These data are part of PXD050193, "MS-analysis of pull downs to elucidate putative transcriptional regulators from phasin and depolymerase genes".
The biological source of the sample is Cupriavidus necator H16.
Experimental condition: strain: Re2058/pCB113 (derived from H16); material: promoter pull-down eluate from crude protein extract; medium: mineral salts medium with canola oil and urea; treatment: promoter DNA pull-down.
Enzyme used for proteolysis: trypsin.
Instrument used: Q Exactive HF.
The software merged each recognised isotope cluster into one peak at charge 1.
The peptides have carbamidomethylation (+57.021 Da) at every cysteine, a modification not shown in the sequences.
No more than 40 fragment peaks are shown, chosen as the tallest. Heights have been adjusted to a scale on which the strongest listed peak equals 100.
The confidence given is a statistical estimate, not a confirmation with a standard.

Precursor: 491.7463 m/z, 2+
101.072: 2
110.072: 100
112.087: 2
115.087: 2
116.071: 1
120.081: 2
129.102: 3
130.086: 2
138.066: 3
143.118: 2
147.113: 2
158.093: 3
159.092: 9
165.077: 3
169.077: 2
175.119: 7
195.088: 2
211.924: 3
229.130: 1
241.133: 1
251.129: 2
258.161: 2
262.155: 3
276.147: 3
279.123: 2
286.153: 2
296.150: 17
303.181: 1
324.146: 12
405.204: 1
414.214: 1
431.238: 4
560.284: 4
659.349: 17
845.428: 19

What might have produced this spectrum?
HWVEQGAR - 99%

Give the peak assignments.
Imm-Q at 101.072, Imm-H at 110.072, Imm-R-NH3 at 112.087, y1-NH3 at 158.093, Imm-W at 159.092, y1 at 175.119, y2-NH3 at 229.130, y3-NH3 at 286.153, a2 at 296.150, y3 at 303.181, b2 at 324.146, b3-H2O at 405.204, y4-NH3 at 414.214, y4 at 431.238, y5 at 560.284, y6 at 659.349, y7 at 845.428

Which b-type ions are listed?
b2.

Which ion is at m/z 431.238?
At m/z 431.238 the ion is y4, which denotes the last 4 residues (QGAR), charge 1+.

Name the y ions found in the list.
y1, y3, y4, y5, y6 and y7.